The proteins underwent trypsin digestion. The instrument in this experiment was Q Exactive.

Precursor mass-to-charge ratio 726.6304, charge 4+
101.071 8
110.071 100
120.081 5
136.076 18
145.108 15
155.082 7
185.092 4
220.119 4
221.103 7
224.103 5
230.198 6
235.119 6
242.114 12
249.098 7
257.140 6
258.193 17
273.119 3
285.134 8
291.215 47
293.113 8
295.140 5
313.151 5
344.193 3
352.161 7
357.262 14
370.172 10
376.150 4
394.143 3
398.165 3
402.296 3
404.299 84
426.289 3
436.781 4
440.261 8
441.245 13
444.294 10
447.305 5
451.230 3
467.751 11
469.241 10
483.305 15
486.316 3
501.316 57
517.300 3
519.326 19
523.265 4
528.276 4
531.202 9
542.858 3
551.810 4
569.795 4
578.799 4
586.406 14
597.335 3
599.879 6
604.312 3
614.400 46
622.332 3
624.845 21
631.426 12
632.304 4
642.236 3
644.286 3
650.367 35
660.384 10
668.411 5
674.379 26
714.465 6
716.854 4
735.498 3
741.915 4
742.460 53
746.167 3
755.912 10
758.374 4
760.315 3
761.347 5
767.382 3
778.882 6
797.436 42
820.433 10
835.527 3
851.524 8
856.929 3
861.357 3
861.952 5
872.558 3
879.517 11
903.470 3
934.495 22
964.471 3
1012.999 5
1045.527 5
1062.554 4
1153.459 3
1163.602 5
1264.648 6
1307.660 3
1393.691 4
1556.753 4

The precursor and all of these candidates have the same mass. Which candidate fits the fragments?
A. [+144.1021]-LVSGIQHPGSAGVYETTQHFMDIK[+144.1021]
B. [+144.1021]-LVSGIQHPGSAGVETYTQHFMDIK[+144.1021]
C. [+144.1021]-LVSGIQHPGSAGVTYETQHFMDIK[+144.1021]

The answer is [+144.1021]-LVSGIQHPGSAGVYETTQHFMDIK[+144.1021], option A. Ion matches (b and y): 29 for A, 25 for B and 25 for C.

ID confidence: 99%
Fragment ions:
- imm H, 110.07
- y2+, 404.30
- b4+, 501.32
- b6+, 742.46
- y1+, 291.22
- b5+, 614.40
- y5+, 797.44
- y4+, 650.37
- b13++, 674.38
- y6+, 934.50
- b12++, 624.85
- y3+, 519.33
- imm Y, 136.08
- b1+, 258.19
- whole tag, 145.11
- b4-H2O+, 483.31
- b2+, 357.26
- a5+, 586.41
- int(PGS), 242.11
- b7+, 879.52
- y6++, 467.75
- b14++, 755.91
- int(PGSAGV), 469.24
- int(PGSAG), 370.17
- b3+, 444.29
- b15++, 820.43
- int(HFMD), 531.20
- int(HF), 285.13
- int(YE), 293.11
- b7++, 440.26
- a7+, 851.52
- imm Q, 101.07
- int(PG), 155.08
- a1+, 230.20
- int(HF-CO), 257.14
- int(HP), 235.12
- a6+, 714.47
- y9+, 1264.65
- y11++, 778.88
- imm F, 120.08
- y7-NH3+, 1045.53
- int(PGSA), 313.15
- b16-H2O++, 861.95
- y8+, 1163.60
- int(PGS-H2O), 224.10
- y17++, 1013.00
- y11+, 1556.75
- y7-NH3++, 523.27
- y7+, 1062.55
- b10-H2O++, 551.81
- y10+, 1393.69
- int(GSAG), 273.12
- y16++, 964.47
- int(FMD), 394.14
- y13++, 856.93
- b9++, 517.30